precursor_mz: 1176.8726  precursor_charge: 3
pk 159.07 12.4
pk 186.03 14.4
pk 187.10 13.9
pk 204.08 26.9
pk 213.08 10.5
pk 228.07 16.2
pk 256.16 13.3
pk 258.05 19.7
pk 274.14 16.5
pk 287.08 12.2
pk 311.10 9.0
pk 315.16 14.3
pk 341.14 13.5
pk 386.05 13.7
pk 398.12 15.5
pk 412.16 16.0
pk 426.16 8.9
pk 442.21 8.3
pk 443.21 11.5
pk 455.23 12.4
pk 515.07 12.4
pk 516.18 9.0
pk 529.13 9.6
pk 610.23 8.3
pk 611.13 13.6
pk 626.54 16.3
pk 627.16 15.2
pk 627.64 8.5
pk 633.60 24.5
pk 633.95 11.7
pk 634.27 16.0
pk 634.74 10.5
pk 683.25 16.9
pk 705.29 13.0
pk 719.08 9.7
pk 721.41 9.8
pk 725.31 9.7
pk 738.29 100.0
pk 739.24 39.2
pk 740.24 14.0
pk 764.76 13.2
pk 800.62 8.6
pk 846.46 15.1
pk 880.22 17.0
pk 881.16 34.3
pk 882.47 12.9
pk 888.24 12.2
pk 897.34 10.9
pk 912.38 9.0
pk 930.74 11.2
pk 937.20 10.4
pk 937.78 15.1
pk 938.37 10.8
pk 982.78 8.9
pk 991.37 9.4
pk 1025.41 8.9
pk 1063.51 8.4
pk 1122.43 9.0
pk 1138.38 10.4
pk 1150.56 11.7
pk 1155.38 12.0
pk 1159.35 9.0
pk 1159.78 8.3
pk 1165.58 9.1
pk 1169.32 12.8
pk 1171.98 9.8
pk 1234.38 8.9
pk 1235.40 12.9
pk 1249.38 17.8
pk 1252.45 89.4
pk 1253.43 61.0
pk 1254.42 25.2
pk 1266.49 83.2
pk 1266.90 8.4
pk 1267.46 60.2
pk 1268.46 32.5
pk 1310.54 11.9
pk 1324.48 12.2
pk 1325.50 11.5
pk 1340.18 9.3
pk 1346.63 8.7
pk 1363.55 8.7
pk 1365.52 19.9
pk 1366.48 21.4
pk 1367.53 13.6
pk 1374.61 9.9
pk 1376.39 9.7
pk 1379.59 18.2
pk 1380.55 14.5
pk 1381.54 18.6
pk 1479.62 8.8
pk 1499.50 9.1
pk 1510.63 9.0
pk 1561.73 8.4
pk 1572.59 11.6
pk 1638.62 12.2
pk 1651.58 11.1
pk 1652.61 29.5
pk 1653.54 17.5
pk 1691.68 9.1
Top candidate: SAVQGPPERDLC(cam)GC(cam)YSVSSVLPGC(cam)AE(me)PWNHGK
Confidence: 0.15
Competing matches: SAVQGPPE(me)RDLC(cam)GC(cam)YSVSSVLPGC(cam)AEPWNHGK - 0.10; SAVQGPPER(me)DLC(cam)GC(cam)YSVSSVLPGC(cam)AEPWNHGK - 0.05
Positional isomers that this scan does not fully resolve.
Precursor neutral mass: 3527.596 Da
Peak assignments (best match): y2 (204.08); y3 (341.14); y4 (455.23); y4(2+) (228.07); y6 (738.29); y7 (881.16); y10 (1169.32); y11 (1266.49); y11(2+) (633.95); y12 (1379.59); y15 (1652.61); b3 (258.05); b4 (386.05); b5 (443.21); b11 (1150.56); b12 (1310.54); b25(2+) (1324.48); b31(2+) (1691.68); y2-18 (186.03); b5-17 (426.16); y6+i (739.24); y12+i (1380.55); y15+i (1653.54)

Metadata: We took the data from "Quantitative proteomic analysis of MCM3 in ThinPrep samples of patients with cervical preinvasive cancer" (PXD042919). Derived from Homo sapiens. Sample details: material: cervical cytology cells (ThinPrep liquid-based sample); method: Orbitrap Fusion Lumos, DDA. The sample was digested using trypsin. MS2 resolution: low (0.5 m/z tolerance).